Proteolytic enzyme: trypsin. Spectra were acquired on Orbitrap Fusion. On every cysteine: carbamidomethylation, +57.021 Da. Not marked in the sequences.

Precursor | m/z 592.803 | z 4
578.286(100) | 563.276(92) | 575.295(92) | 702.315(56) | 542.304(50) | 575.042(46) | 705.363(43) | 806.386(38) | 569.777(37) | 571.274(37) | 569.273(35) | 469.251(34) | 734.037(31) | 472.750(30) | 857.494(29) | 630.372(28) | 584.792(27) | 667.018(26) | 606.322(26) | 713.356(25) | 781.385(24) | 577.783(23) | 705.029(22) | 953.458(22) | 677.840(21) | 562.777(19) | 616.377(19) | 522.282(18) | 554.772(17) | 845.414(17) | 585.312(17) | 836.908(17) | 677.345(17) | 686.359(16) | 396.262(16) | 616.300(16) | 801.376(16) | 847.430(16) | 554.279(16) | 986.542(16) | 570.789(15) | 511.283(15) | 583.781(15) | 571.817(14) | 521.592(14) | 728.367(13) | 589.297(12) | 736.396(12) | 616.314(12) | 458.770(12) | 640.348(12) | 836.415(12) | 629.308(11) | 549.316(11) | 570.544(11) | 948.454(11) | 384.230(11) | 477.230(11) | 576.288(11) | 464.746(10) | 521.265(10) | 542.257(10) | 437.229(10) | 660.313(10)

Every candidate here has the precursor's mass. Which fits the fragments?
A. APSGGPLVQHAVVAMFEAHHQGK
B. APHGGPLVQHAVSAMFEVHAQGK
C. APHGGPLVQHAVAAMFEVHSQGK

Answer: A

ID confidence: 0.99
Marked peaks:
y4: 469.251
y6: 677.345
y7: 806.386
y8: 953.458
y8++: 477.230
y14++: 781.385
y14+++: 521.265
y15++: 845.414
y18+++: 667.018
y20+++: 705.029
y21+++: 734.037
y22++++: 575.042
b10++: 472.750
y6-NH3: 660.313
y10-H2O++: 569.273
y15-H2O++: 836.415
y15-NH3++: 836.908
y10-H2O++ isotope: 569.777
y22++++ isotope: 575.295
y20+++ isotope: 705.363